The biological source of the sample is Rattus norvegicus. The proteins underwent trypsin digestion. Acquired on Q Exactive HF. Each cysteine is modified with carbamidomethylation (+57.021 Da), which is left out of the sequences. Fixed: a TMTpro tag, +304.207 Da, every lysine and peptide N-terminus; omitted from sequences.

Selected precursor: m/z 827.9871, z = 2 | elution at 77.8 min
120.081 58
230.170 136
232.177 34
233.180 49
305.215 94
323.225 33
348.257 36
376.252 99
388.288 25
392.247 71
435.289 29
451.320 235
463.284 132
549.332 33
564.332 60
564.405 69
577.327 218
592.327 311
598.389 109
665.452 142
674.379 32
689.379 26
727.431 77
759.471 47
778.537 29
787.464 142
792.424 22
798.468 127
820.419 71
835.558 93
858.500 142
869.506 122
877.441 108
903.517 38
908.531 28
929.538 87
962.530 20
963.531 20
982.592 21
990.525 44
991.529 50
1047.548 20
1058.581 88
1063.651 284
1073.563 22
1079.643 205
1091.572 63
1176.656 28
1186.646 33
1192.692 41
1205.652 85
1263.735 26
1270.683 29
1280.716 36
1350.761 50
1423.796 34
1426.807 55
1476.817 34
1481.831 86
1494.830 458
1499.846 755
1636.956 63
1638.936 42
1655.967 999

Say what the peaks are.
m/z 451.320: y1+
m/z 564.405: y2+
m/z 665.452: y3+
m/z 778.537: y4+
m/z 835.558: y5+
m/z 1063.651: y7+
m/z 1192.692: y8+
m/z 1263.735: y9+
m/z 392.247: b1+
m/z 463.284: b2+
m/z 592.327: b3+
m/z 689.379: b4+
m/z 820.419: b5+
m/z 877.441: b6+
m/z 990.525: b7+
m/z 1091.572: b8+
m/z 1073.563: b8-H2O+
m/z 1186.646: b9-H2O+
m/z 435.289: a2+
m/z 564.332: a3+
m/z 792.424: a5+
m/z 962.530: a7+
m/z 305.215: tag ion
m/z 963.531: a7+ iso1
m/z 991.529: b7+ iso1

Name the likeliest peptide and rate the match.
SAEPMGITLK
Probability correct: 99%